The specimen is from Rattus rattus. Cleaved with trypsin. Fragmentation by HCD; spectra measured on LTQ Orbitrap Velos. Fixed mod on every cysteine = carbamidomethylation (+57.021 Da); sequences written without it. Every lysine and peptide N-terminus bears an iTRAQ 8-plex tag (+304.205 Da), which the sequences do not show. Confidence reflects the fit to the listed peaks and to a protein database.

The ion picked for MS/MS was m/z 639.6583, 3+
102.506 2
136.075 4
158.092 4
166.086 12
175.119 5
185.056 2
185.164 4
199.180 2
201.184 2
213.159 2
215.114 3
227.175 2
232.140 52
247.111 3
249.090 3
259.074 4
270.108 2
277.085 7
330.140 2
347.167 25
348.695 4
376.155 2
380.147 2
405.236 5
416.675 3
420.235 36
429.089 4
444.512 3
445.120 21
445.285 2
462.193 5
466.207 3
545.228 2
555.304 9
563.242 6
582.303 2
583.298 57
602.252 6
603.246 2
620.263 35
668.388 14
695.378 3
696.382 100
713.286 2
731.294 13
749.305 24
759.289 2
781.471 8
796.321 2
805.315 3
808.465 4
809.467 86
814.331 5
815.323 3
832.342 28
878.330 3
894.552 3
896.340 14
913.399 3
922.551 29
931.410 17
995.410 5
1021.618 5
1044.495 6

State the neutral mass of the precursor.
The value is 1915.953 Da, the product of (m/z − 1.00728) and 3.

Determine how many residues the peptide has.
It contains 14 residues.

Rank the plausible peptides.
DYLLLVM[Oxidation]EGTDDGR
ID confidence: confident
Lower-ranked matches: none

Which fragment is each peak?
175.119 y1; 232.140 y2; 347.167 y3; 462.193 y4; 563.242 y5; 620.263 y6; 749.305 y7; 896.340 y8; 995.410 y9; 420.235 b1; 583.298 b2; 696.382 b3; 809.467 b4; 922.551 b5; 1021.618 b6; 158.092 y1-NH3; 215.114 y2-NH3; 330.140 y3-NH3; 545.228 y5-H2O; 602.252 y6-H2O; 731.294 y7-H2O; 832.342 y8-CH4SO; 878.330 y8-H2O; 931.410 y9-CH4SO; 1044.495 y10-CH4SO; 555.304 a2; 668.388 a3; 781.471 a4; 894.552 a5; 185.164 internal LV-CO; 199.180 internal LL-CO; 213.159 internal LV; 227.175 internal LL; 247.111 internal VM[Oxidation]; 249.090 internal M[Oxidation]E-CO; 259.074 internal M[Oxidation]E-H2O; 277.085 internal M[Oxidation]E; 376.155 internal VM[Oxidation]E; 136.075 imm Y; 603.246 y6-H2O isotope

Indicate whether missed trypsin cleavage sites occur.
None.

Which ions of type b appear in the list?
b1, b2, b3, b4, b5 and b6.

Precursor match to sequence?
The mass error is +1.4 ppm, as the calculated m/z is 639.6574.